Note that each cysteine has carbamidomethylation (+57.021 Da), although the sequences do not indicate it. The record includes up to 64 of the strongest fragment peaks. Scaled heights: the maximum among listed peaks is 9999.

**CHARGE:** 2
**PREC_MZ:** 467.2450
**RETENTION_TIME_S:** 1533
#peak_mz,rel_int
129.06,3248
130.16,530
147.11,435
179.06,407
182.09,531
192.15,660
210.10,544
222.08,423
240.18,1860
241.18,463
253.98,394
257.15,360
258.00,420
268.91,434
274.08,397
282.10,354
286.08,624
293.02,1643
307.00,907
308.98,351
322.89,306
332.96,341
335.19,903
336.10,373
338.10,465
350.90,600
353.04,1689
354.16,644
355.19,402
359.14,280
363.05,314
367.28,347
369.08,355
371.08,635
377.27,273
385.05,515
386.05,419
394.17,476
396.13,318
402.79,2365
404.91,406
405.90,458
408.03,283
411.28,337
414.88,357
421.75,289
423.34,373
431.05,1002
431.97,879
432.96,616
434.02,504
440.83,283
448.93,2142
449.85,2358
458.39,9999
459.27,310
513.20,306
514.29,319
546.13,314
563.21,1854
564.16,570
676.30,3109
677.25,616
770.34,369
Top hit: EKLCQQK [highly likely]
Mods: only the fixed ones; Formula: C38H68N12O13S; Mass error: +0.5 ppm; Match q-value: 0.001; From protein: Histone acetyltransferase KAT6B (Kat6b, Q8BRB7); Protein's organism: Mus musculus; Observed mass: 932.475 Da; Residues whose order the peaks leave open: C4-Q6
Assigned peaks: 458.39 [precursor-H2O(2+)], 129.06 [y1-H2O], 676.30 [y5], 402.79 [y6(2+)], 240.18 [b2-H2O], 563.21 [y4], 353.04 [b3-H2O], 371.08 [b3], 677.25 [y5 M+1], 564.16 [y4 M+1], 147.11 [y1], 770.34 [b6-NH3], 546.13 [y4-NH3], 513.20 [b4-H2O]

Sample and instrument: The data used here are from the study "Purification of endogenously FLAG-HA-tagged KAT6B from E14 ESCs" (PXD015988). Material from Mus musculus was analysed. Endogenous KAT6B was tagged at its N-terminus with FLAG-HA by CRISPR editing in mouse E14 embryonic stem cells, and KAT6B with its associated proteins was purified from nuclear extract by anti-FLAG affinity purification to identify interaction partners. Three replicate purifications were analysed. Sample details: strain: E14 embryonic stem cells; material: nuclear extract; genotype: endogenous N-terminal FLAG-HA-tagged Kat6b; treatment: FLAG affinity purification, bait KAT6B; extract: anti-FLAG pull-down eluate, in-gel trypsin digest. The proteins underwent trypsin digestion. The peptide ions were fragmented by HCD; the mass spectrometer was Orbitrap Fusion Lumos. Fragment m/z values are accurate only to about 0.5.